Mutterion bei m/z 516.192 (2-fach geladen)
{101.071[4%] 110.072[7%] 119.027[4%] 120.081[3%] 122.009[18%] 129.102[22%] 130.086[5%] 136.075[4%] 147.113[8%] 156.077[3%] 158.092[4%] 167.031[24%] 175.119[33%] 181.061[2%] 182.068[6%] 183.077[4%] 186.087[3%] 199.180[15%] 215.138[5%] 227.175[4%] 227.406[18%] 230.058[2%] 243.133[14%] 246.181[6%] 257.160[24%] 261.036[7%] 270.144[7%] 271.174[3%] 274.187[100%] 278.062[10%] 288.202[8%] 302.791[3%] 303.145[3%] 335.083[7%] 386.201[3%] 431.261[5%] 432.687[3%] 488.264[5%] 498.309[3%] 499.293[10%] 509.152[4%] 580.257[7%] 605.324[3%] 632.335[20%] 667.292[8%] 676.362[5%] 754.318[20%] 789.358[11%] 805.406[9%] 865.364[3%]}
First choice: C[+45.9877]QSSC[+45.9877]GQVK
Confidence in the match: confident
Theoretical neutral mass: 1030.3704 Da
Intensity explained: 25%
Protein: Neurogenic locus notch homolog protein 2 (NOTCH2, Q04721)
Protein positions: 1342-1350
Organism: Homo sapiens
Observed mass: 1030.369 Da
Marked peaks:
101.071: immonium Q
122.009: a1
129.102: y1-18
130.086: y1-17
147.113: y1
246.181: y2
261.036: b2-17
278.062: b2
431.261: y4
432.687: y8-18^2
580.257: y5
667.292: y6
754.318: y7
865.364: y8-17

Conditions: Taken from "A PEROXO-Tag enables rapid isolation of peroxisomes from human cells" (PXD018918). Sample organism: Homo sapiens. Experimental condition: strain: HEK293T; material: whole-cell lysate; extract: none (whole-cell digest); pool: Control-PEROXO and HA-PEROXO cells combined, high pH fractionated. Digestion: trypsin. MS instrument: Q Exactive HF-X.